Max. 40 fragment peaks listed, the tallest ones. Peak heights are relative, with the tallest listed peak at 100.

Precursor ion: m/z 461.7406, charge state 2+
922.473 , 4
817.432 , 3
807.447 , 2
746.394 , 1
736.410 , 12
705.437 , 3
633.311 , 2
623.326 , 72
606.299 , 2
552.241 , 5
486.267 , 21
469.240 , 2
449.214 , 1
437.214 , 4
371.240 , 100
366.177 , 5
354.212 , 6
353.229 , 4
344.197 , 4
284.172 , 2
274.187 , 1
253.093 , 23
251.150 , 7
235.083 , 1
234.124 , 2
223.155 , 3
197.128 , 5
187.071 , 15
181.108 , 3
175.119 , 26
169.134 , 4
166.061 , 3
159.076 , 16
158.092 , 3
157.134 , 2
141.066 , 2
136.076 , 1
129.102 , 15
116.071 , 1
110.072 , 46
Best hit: DALHDPVR (prob. 0.99)
Monoisotopic mass: 921.4668 Da | Precursor mass error: -0.2 ppm | Bonds covered: 7 of 7 | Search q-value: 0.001 | Neutral mass: 921.467 Da
Peak labels:
m/z 110.072: immonium H
m/z 158.092: y1-17
m/z 159.076: a2
m/z 169.134: int(PV-28)
m/z 175.119: y1
m/z 187.071: b2
m/z 197.128: int(PV)
m/z 223.155: int(LH-28)
m/z 251.150: int(LH)
m/z 253.093: int(HD)
m/z 274.187: y2
m/z 353.229: y3-18
m/z 354.212: y3-17
m/z 366.177: int(LHD)
m/z 371.240: y3
m/z 437.214: b4
m/z 449.214: int(HDPV)
m/z 469.240: y4-17
m/z 486.267: y4
m/z 552.241: b5
m/z 606.299: y5-17
m/z 623.326: y5
m/z 736.410: y6
m/z 807.447: y7
m/z 922.473: precursor

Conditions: The study covers Spodoptera frugiperda and Trichoplusia ni. Conditions of this sample: strain: Sf21; material: cells; extract: tryptic peptides, high pH reversed-phase prefractionated; method: MaxQuant Andromeda peak list, HCD FTMS. For digestion, trypsin was used. Fragment m/z values are singly charged equivalents where a charge could be assigned, and as recorded otherwise.